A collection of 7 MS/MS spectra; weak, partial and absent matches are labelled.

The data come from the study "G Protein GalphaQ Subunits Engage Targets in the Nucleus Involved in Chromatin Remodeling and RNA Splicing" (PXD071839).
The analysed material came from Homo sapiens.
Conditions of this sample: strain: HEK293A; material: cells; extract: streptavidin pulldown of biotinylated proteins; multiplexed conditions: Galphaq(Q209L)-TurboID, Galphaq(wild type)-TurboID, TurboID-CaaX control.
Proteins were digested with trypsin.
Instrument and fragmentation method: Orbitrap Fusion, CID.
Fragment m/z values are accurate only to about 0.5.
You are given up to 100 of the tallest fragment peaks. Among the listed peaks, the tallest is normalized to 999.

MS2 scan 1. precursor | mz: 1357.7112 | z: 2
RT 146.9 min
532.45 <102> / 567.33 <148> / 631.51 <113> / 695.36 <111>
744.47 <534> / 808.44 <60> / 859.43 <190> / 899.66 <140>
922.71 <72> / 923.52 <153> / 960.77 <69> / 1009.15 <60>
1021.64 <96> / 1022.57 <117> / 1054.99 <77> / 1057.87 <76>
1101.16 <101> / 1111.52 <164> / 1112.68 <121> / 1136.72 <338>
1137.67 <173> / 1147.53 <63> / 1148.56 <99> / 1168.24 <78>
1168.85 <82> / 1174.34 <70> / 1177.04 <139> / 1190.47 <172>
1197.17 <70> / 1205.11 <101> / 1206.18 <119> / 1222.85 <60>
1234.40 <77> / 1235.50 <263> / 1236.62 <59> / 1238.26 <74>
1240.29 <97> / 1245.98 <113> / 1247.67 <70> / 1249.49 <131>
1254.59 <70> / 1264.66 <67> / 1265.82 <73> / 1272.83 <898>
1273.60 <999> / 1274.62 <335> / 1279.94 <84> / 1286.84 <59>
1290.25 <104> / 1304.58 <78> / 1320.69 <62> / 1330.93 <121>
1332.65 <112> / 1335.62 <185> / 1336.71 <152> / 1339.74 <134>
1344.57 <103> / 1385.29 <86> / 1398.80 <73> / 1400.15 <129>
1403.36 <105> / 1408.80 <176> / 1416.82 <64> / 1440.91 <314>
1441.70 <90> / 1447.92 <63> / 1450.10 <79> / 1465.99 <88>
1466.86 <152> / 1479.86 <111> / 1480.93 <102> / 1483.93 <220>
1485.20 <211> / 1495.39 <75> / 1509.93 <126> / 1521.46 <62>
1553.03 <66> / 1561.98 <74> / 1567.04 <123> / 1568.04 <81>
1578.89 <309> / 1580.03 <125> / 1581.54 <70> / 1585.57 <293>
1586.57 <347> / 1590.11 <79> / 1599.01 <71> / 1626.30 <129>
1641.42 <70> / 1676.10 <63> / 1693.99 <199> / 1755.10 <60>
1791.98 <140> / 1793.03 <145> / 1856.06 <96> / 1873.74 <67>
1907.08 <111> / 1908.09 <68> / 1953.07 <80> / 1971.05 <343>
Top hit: (+304.21)-FDGALNVDLTEFQTN(+0.98)LVPYPR
Estimated confidence: almost certain, 99%
Competing matches: n/a
Modifications: a TMTpro tag on the N-terminus and deamidation on N15; Precursor error: +5.7 ppm
Peak assignments: 532.45 y4+, 631.51 y5+, 744.47 y6+, 859.43 y7+, 960.77 y8+, 1235.50 y10+, 1465.99 y12+, 1578.89 y13+, 1693.99 y14+, 1907.08 y16+, 567.33 b2+, 695.36 b4+, 808.44 b5+, 922.71 b6+, 1021.64 b7+, 1136.72 b8+, 1479.86 b11+, 1755.10 b13+, 1856.06 b14+, 1971.05 b15+, 1447.92 y12-H2O+, 1561.98 y13-NH3+, 1676.10 y14-H2O+, 1332.65 b10-H2O+, 1953.07 b15-H2O+, 1599.01 a12+, 1137.67 b8+ isotope, 1236.62 y10+ isotope, 1480.93 b11+ isotope, 1580.03 y13+ isotope, 1908.09 y16+ isotope

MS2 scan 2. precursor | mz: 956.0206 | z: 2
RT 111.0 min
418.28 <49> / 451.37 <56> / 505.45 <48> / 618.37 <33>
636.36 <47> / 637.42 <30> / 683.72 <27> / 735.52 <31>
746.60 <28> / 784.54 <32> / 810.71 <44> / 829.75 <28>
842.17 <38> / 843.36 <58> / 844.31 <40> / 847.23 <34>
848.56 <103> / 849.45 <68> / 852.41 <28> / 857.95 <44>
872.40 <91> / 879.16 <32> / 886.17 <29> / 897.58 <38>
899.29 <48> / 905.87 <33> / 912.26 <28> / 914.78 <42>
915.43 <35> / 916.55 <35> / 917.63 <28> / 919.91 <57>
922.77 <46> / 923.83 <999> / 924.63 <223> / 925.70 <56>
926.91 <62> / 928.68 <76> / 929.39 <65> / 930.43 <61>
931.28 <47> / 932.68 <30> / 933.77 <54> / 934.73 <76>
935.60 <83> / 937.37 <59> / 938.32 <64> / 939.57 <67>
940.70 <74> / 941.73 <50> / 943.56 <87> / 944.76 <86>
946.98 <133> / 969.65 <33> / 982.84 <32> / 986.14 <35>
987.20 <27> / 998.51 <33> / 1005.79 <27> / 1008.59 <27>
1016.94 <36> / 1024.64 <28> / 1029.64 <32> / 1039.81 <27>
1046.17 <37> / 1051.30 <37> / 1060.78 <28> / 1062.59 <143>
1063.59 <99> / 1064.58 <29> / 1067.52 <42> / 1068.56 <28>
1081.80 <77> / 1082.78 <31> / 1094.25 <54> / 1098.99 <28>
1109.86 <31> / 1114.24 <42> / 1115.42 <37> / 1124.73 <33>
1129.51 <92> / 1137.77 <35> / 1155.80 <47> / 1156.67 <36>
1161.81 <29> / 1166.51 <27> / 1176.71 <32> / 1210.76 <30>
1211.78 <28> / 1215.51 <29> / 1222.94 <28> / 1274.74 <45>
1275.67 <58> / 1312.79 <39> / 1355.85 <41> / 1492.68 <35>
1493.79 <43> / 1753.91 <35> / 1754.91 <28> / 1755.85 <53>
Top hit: (+304.21)-ISMPDVDLHM(+15.99)K(+304.21) with an M+1 precursor
Estimated confidence: about even, 60%
Competing matches: n/a
Peak assignments: 451.37 y1+, 735.52 y3+, 1274.74 y8+, 418.28 b1+, 505.45 b2+, 636.36 b3+, 1312.79 b9+, 618.37 b3-H2O+, 848.56 y4+ or b5+, 1062.59 y6+ or b7+

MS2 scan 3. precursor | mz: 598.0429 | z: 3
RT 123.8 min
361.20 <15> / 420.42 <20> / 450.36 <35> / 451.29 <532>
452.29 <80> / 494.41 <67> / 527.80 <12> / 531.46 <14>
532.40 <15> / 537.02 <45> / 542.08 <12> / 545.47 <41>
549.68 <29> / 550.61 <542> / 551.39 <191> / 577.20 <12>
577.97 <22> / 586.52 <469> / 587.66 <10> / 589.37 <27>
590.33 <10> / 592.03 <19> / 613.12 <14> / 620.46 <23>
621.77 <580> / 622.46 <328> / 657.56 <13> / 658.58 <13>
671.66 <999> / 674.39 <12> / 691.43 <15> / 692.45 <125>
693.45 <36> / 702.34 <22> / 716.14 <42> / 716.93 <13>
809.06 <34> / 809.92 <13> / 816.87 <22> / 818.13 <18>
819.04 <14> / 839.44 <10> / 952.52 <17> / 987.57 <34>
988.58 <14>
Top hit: (+304.21)-VLIANN(+0.98)GIAAVK(+304.21)
Estimated confidence: about even, 55%
Competing matches: (+304.21)-VLIAN(+0.98)NGIAAVK(+304.21) - less likely, 20%
The site of the modification is ambiguous.
Peak assignments under the best match: 451.29 y1+, 692.45 y4+, 987.57 b7+, 494.41 b7++, 586.52 b9++, 621.77 b10++, 671.66 b11++, 550.61 b8++ or y2+, 452.29 y1+ isotope, 693.45 y4+ isotope, 988.58 b7+ isotope

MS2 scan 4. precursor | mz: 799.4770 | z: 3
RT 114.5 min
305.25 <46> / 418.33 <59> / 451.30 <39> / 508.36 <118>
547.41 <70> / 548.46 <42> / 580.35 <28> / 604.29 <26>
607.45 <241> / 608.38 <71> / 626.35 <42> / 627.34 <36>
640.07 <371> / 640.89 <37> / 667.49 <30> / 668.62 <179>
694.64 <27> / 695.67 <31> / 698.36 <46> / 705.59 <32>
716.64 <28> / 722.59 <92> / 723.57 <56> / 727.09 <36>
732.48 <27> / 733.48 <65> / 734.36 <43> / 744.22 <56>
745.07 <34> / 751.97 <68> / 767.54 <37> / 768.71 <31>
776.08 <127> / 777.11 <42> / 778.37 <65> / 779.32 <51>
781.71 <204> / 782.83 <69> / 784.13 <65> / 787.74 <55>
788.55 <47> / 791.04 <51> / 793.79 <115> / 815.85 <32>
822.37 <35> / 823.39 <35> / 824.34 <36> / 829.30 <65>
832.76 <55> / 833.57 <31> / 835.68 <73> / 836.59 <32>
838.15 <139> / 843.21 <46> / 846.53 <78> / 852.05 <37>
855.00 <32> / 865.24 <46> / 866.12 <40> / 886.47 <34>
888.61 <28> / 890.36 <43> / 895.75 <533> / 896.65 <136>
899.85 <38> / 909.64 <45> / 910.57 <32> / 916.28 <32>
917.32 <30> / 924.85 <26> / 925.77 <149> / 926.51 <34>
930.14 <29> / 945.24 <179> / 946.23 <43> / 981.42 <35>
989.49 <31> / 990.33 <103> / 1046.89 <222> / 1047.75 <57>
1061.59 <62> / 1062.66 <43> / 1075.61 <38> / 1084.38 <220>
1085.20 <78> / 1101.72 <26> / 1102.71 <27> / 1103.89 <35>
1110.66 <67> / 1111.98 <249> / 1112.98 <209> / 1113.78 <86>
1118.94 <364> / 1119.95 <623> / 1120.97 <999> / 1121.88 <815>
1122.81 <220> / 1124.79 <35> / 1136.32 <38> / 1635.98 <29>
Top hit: no reliable match

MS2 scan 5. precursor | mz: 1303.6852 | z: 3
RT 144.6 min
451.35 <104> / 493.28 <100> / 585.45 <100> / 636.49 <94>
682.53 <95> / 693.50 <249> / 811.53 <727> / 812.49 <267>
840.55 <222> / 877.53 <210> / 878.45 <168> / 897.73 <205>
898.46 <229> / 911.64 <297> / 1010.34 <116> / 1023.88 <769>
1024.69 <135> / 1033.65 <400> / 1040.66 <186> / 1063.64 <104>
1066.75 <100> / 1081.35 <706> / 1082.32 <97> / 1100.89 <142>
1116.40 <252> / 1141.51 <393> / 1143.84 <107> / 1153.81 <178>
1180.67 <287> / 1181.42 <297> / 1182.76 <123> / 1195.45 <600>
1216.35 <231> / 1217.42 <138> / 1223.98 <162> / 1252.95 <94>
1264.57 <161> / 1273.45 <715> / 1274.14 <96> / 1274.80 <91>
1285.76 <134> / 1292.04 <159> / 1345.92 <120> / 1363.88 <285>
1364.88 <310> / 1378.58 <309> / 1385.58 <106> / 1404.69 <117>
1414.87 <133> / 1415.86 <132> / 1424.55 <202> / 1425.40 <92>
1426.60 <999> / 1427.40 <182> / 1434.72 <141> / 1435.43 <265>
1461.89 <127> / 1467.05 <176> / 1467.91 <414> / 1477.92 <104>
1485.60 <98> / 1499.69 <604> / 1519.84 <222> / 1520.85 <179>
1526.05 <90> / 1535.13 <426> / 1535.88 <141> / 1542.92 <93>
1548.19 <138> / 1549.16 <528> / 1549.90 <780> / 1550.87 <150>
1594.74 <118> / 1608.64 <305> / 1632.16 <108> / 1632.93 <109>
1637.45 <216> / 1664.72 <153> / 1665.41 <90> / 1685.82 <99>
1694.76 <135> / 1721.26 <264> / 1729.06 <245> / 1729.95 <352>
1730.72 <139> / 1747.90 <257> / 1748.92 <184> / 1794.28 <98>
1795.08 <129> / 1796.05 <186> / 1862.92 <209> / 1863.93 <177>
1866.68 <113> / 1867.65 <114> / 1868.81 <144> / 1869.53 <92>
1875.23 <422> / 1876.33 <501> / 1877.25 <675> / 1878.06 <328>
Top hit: (+304.21)-YLTESYGTGQDIDDRIVEAN(+0.98)PLLEAFGNAK(+304.21)
Estimated confidence: more likely than not, 75%
Competing matches: n/a
Peak assignments: 451.35 y1+, 636.49 y3+, 693.50 y4+, 840.55 y5+, 911.64 y6+, 1040.66 y7+, 1153.81 y8+, 1363.88 y10+, 1549.90 y12+, 1023.88 y16++, 1195.45 y19++, 897.73 y22+++, 682.53 b3+, 811.53 b4+, 898.46 b5+, 1404.69 b10+, 1519.84 b11+, 1747.90 b13+, 1862.92 b14+, 1010.34 b15++, 1066.75 b16++, 1116.40 b17++, 1180.67 b18++, 1216.35 b19++, 1273.45 b20++, 1378.58 b22++, 1435.43 b23++, 1499.69 b24++, 1535.13 b25++, 1608.64 b26++, 1637.45 b27++, 1694.76 b28++, 1729.95 b29++, 1461.89 y11-NH3+, 1033.65 y26+++ or a6+, 1345.92 y22++ or y10-H2O+, 812.49 b4+ isotope, 1520.85 b11+ isotope, 1550.87 y12+ isotope, 1748.92 b13+ isotope, 1863.93 b14+ isotope

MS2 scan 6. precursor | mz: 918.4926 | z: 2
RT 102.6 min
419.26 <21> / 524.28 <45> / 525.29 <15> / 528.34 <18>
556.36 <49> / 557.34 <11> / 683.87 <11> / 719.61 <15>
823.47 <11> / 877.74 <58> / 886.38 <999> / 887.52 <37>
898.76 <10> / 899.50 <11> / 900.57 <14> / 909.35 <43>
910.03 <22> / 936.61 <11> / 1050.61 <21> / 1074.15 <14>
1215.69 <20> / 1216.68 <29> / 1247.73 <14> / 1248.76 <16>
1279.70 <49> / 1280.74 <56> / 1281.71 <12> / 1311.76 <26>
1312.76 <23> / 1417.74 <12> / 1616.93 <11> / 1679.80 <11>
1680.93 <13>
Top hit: (+304.21)-NHPGLLLM(+15.99)DTTFR with an M+1 precursor
Estimated confidence: highly likely, 90%
Competing matches: n/a
Modifications: a TMTpro tag on the N-terminus and oxidation on M8; Species: Homo sapiens
Peak assignments: 524.28 y4+, 1279.70 y11+, 419.26 b1+, 556.36 b2+, 823.47 b5+, 936.61 b6+, 1311.76 b9+, 528.34 a2+, 525.29 y4+ isotope, 557.34 b2+ isotope, 1312.76 b9+ isotope

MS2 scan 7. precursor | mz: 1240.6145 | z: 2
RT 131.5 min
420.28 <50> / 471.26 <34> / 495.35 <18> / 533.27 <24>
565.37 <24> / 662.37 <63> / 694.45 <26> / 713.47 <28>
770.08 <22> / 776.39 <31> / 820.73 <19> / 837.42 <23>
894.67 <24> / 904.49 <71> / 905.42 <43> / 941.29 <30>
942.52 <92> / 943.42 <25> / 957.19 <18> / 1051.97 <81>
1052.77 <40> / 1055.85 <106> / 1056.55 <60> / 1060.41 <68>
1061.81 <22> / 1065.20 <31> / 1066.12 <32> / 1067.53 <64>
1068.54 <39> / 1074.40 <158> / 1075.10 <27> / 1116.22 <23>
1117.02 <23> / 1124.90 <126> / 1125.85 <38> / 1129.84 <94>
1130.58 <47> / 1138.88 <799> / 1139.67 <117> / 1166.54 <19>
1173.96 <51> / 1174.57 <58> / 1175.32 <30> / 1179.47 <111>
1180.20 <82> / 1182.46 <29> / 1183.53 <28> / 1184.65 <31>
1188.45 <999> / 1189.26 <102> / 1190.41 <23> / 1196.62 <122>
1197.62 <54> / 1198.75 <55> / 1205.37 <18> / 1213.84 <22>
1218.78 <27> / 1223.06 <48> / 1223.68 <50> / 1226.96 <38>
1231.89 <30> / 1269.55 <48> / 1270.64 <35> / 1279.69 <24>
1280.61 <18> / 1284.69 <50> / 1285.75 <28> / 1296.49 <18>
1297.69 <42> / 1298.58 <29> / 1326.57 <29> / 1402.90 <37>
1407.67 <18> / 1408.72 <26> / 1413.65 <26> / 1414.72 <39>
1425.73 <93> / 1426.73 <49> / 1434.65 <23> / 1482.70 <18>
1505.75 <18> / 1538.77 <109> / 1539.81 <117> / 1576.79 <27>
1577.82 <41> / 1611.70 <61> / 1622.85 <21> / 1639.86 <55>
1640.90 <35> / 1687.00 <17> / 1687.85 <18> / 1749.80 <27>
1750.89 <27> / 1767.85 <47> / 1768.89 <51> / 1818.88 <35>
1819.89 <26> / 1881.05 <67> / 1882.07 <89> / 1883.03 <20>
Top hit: (+304.21)-DIENQYETQITQIEHEVS
Estimated confidence: almost certain, 99%
Competing matches: n/a
Modifications: a TMTpro tag on the N-terminus; Precursor error: +4.2 ppm; Species: Homo sapiens; Specificity: one end was not made by the enzyme
Peak assignments: 471.26 y4+, 713.47 y6+, 942.52 y8+, 1284.69 y11+, 1413.65 y12+, 1576.79 y13+, 1818.88 y15+, 420.28 b1+, 533.27 b2+, 662.37 b3+, 776.39 b4+, 904.49 b5+, 1067.53 b6+, 1196.62 b7+, 1297.69 b8+, 1425.73 b9+, 1538.77 b10+, 1639.86 b11+, 1767.85 b12+, 1881.05 b13+, 1074.40 b15++, 1138.88 b16++, 1188.45 b17++, 1279.69 b8-H2O+, 1407.67 b9-H2O+, 1408.72 b9-NH3+, 1622.85 b11-NH3+, 1749.80 b12-H2O+, 905.42 b5+ isotope, 943.42 y8+ isotope, 1068.54 b6+ isotope, 1197.62 b7+ isotope, 1285.75 y11+ isotope, 1298.58 b8+ isotope, 1426.73 b9+ isotope, 1539.81 b10+ isotope, 1640.90 b11+ isotope, 1768.89 b12+ isotope, 1819.89 y15+ isotope, 1882.07 b13+ isotope